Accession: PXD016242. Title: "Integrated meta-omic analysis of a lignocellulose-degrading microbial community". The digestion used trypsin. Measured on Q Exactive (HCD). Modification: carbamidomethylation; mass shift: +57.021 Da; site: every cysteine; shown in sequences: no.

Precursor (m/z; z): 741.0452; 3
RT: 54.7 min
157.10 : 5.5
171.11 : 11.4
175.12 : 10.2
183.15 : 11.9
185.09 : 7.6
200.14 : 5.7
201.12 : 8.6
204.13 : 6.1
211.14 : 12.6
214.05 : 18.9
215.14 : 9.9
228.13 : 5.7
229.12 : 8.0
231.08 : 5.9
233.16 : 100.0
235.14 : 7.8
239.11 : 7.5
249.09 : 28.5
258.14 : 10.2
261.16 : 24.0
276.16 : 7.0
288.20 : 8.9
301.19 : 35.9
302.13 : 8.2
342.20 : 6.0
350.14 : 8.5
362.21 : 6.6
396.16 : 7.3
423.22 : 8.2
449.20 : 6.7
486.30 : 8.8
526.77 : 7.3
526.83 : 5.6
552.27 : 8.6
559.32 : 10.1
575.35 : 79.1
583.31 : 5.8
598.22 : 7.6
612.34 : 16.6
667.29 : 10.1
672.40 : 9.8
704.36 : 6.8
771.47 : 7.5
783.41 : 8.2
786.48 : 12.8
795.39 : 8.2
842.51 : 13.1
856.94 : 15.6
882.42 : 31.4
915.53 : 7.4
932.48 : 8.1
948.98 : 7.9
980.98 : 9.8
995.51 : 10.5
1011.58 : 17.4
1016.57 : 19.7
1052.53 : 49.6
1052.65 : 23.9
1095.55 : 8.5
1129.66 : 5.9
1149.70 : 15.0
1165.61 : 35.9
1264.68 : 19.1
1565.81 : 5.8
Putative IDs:
- FITM[Oxidation]FSDVVLGISKDEFEK - 99%
Modifications: oxidation on M4
Formula: C102H157N21O32S
Calculated mass: 2220.1024 Da
Source protein: Pyruvate, phosphate dikinase (ppdK, B5Y7V7)
Precursor neutral mass: 2220.114 Da
Peak annotations: 171.11 = int(LG); 201.12 = int(IS); 215.14 = int(IT); 231.08 = int(TM[Oxidation]-H2O); 233.16 = a2+; 249.09 = int(TM[Oxidation]); 258.14 = y2-H2O+; 261.16 = b2+; 276.16 = y2+; 302.13 = int(SDV); 350.14 = int(FSD); 362.21 = b3+; 396.16 = int(TM[Oxidation]F); 423.22 = y3+; 449.20 = int(FSDV); 526.77 = y9++; 552.27 = y4+; 583.31 = y10++; 667.29 = y5+; 783.41 = y14++; 795.39 = y6+; 856.94 = y15++; 882.42 = y7+; 948.98 = y17-CH4SO++; 980.98 = y17++; 995.51 = y8+; 1052.53 = y9+; 1165.61 = y10+; 1264.68 = y11+; 1565.81 = y14+